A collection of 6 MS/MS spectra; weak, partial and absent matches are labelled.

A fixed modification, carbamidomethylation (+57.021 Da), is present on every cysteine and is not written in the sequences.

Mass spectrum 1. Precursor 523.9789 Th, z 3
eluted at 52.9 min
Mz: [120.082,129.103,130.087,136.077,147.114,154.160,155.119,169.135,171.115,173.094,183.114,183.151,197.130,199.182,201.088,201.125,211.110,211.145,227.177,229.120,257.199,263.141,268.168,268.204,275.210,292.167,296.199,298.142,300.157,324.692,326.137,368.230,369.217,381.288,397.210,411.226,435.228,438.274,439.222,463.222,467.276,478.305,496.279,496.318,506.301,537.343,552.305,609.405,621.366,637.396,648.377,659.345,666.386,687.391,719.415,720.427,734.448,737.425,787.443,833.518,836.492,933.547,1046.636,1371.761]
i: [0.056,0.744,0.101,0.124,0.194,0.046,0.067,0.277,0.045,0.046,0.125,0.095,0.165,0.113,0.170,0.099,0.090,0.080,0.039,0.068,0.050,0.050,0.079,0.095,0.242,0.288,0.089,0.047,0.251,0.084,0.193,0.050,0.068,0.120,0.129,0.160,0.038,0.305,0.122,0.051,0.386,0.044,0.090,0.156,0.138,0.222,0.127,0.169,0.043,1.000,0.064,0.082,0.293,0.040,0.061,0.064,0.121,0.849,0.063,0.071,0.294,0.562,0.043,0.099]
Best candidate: IISLD(-h2o)LPVAEVYKK
Estimated confidence: 50%
Alternative assignments: IIS(-h2o)LDLPVAEVYKK (40%)
The site of the modification is ambiguous.
Peak annotations for the first candidate: [(129.103, "y1-H2O"), (130.087, "y1-NH3"), (136.077, "imm(Y)"), (147.114, "y1"), (169.135, "internal PV-CO"), (171.115, "internal VA"), (173.094, "internal AE-CO"), (183.114, "internal LD(-h2o)-CO"), (183.151, "internal LP-CO"), (197.130, "internal PV"), (199.182, "a2"), (201.088, "internal AE"), (201.125, "internal IS"), (211.110, "internal LD(-h2o)"), (211.145, "internal LP"), (227.177, "b2"), (229.120, "internal EV"), (257.199, "y2-H2O"), (263.141, "internal VY"), (268.168, "internal PVA"), (275.210, "y2"), (292.167, "internal YK"), (296.199, "b3-H2O"), (298.142, "internal SLD(-h2o)"), (300.157, "internal VAE"), (324.692, "y5-H2O++"), (369.217, "y6++"), (397.210, "internal PVAE"), (411.226, "internal ISLD(-h2o)"), (438.274, "y3"), (463.222, "internal AEVY"), (467.276, "y8++"), (496.279, "internal PVAEV"), (506.301, "b5-H2O"), (537.343, "y4"), (609.405, "a6"), (637.396, "b6"), (648.377, "y5-H2O"), (659.345, "internal PVAEVY"), (666.386, "y5"), (719.415, "y6-H2O"), (734.448, "b7"), (737.425, "y6"), (833.518, "b8"), (836.492, "y7"), (933.547, "y8"), (1046.636, "y9")]

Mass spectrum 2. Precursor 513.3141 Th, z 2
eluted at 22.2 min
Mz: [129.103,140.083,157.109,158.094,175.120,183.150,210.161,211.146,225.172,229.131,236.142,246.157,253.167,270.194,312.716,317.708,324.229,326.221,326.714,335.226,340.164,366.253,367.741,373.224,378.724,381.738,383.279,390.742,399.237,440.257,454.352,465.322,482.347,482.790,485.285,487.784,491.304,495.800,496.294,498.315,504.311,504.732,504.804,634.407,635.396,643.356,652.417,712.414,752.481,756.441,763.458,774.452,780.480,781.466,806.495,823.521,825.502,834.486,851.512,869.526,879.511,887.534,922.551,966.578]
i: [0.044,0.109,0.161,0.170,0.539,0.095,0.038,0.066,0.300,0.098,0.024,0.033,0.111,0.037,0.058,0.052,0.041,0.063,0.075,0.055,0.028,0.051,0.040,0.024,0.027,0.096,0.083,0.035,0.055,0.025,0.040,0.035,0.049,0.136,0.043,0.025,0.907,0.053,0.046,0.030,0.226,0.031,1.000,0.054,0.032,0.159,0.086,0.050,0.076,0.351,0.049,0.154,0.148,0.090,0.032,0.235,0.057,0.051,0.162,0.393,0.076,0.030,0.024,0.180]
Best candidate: RLLVT(-h2o)SQAR
Estimated confidence: 60%
Alternative assignments: RLLVTS(-h2o)QAR (30%)
The site of the modification is ambiguous.
Peak annotations for the first candidate: [(157.109, "y1-H2O"), (158.094, "y1-NH3"), (175.120, "y1"), (229.131, "y2-NH3"), (246.157, "y2"), (253.167, "b2-NH3"), (270.194, "b2"), (317.708, "b6-H2O++"), (326.714, "b6++"), (366.253, "b3-NH3"), (378.724, "y7++"), (381.738, "b7-H2O++"), (383.279, "b3"), (390.742, "b7++"), (454.352, "a4"), (465.322, "b4-NH3"), (482.347, "b4"), (504.311, "prec-H2O++"), (504.804, "prec-NH3++"), (634.407, "b6-H2O"), (635.396, "b6-NH3"), (643.356, "y6"), (652.417, "b6"), (752.481, "a7"), (756.441, "y7"), (780.480, "b7"), (823.521, "a8"), (834.486, "b8-NH3"), (851.512, "b8"), (869.526, "y8")]

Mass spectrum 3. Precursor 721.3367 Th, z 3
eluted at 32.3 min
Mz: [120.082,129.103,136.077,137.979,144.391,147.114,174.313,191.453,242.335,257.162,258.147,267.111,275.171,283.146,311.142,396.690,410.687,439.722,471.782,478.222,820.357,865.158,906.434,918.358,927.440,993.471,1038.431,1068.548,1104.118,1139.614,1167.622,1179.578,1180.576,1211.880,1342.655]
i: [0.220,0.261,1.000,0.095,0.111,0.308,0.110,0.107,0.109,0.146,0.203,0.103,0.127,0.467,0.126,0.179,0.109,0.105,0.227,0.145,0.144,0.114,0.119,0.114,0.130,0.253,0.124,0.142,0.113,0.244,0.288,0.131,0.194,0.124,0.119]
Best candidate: YFKDEHYSVSCQN(deam)GSVLK
Estimated confidence: 75%
Alternative assignments: YFKDEHYSVSCQ(deam)NGSVLK (5%)
The site of the modification is ambiguous.
Peak annotations for the first candidate: [(120.082, "imm(F)"), (129.103, "y1-H2O"), (136.077, "imm(Y)"), (147.114, "y1"), (267.111, "internal EH"), (283.146, "a2"), (311.142, "b2"), (410.687, "b6++"), (820.357, "b6"), (906.434, "y8"), (993.471, "y9"), (1179.578, "y11"), (1342.655, "y12")]

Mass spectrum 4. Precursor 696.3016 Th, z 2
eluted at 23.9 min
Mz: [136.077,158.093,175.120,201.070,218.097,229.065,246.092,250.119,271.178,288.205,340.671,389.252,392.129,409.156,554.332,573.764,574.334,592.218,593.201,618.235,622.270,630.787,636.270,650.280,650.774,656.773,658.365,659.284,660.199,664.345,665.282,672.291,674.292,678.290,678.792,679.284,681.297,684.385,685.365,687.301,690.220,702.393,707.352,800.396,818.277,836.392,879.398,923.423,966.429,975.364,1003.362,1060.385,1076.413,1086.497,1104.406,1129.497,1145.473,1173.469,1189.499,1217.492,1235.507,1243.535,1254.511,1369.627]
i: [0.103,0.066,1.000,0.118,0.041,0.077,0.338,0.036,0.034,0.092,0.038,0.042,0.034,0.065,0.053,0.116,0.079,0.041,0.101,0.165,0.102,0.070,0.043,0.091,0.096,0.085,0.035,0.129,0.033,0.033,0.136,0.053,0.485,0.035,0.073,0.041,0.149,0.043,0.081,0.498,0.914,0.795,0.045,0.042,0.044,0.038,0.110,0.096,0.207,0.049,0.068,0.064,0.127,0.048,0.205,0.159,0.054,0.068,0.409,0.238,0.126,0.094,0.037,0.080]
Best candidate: MNYSGDQGQTIR with a sodium ion in place of a proton (+21.982 Da) (unlocalised)
Estimated confidence: 90%
Alternative assignments: -
Peak annotations: [(136.077, "imm(Y)"), (158.093, "y1-NH3"), (175.120, "y1"), (218.097, "a2"), (229.065, "b2-NH3"), (246.092, "b2"), (271.178, "y2-NH3"), (288.205, "y2"), (389.252, "y3"), (392.129, "b3-NH3"), (409.156, "b3"), (573.764, "y10++"), (574.334, "y5"), (622.270, "y11-NH3++"), (630.787, "y11++"), (684.385, "y6-H2O"), (685.365, "y6-NH3"), (687.301, "prec-H2O++"), (690.220, "b6"), (702.393, "y6"), (818.277, "b7"), (879.398, "y8-NH3"), (966.429, "y9-NH3"), (975.364, "a9"), (1003.362, "b9"), (1076.413, "a10"), (1104.406, "b10"), (1129.497, "y10-NH3"), (1189.499, "a11"), (1217.492, "b11"), (1243.535, "y11-NH3")]

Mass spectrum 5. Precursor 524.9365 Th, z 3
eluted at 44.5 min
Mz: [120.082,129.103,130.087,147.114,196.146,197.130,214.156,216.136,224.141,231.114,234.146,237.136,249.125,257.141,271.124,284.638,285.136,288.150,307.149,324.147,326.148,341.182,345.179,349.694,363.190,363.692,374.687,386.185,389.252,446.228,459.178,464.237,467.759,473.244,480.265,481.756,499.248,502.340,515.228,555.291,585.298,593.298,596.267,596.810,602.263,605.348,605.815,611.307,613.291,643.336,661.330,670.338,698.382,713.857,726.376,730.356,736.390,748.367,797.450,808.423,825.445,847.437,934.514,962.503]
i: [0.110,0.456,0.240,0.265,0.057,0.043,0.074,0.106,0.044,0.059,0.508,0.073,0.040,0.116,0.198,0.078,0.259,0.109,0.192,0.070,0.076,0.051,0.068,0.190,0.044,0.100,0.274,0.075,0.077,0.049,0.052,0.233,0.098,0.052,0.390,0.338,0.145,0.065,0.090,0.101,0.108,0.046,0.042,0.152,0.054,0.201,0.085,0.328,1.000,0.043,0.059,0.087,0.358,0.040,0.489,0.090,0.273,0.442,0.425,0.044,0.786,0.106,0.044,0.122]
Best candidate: MRPNNLVHFTESK
Estimated confidence: 99%
Alternative assignments: -
Calculated mass: 1571.7878 Da
Mass error: -0.1 ppm
Share of listed intensity explained: 84%
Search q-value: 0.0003
Peak annotations: [(120.082, "imm(F)"), (129.103, "y1-H2O"), (130.087, "y1-NH3"), (147.114, "y1"), (216.136, "y2-H2O"), (231.114, "internal FT-H2O"), (234.146, "y2"), (237.136, "internal VH"), (249.125, "internal FT"), (257.141, "internal HF-CO"), (271.124, "b2-NH3"), (285.136, "internal HF"), (288.150, "b2"), (307.149, "b5++"), (326.148, "internal PNN"), (345.179, "y3-H2O"), (363.190, "y3"), (363.692, "b6++"), (374.687, "y6++"), (386.185, "internal HFT"), (446.228, "y4-H2O"), (464.237, "y4"), (473.244, "b8-NH3++"), (481.756, "b8++"), (499.248, "b4"), (515.228, "internal HFTE"), (555.291, "b9++"), (585.298, "a5"), (593.298, "y5-H2O"), (596.267, "b5-NH3"), (596.810, "b10-H2O++"), (605.815, "b10++"), (611.307, "y5"), (613.291, "b5"), (643.336, "y11++"), (661.330, "b11-H2O++"), (670.338, "b11++"), (698.382, "a6"), (713.857, "b12++"), (726.376, "b6"), (730.356, "y6-H2O"), (748.367, "y6"), (797.450, "a7"), (808.423, "b7-NH3"), (825.445, "b7"), (847.437, "y7"), (934.514, "a8"), (962.503, "b8")]

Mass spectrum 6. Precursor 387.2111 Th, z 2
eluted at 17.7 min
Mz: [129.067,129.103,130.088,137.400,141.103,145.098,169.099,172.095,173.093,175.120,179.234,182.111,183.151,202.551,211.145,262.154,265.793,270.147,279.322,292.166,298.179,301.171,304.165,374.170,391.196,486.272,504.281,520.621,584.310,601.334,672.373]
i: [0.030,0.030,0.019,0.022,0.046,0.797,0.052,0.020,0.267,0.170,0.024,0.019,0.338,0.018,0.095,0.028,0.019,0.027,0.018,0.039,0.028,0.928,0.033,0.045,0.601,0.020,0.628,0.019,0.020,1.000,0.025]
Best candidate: TAPLSER
Estimated confidence: 99%
Alternative assignments: -
Calculated mass: 772.4079 Da
Mass error: -0.3 ppm
Share of listed intensity explained: 95%
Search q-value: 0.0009
Peak annotations: [(141.103, "internal AP-CO"), (145.098, "a2"), (169.099, "internal AP"), (173.093, "b2"), (175.120, "y1"), (183.151, "internal PL-CO"), (211.145, "internal PL"), (270.147, "b3"), (292.166, "y5-H2O++"), (298.179, "internal PLS"), (301.171, "y5++"), (304.165, "y2"), (374.170, "y3-NH3"), (391.196, "y3"), (486.272, "y4-H2O"), (504.281, "y4"), (584.310, "y5-NH3"), (601.334, "y5"), (672.373, "y6")]

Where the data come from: Peptides were produced with trypsin as the protease. The measurements used Orbitrap Exploris 480 as the mass spectrometer and HCD for fragmentation.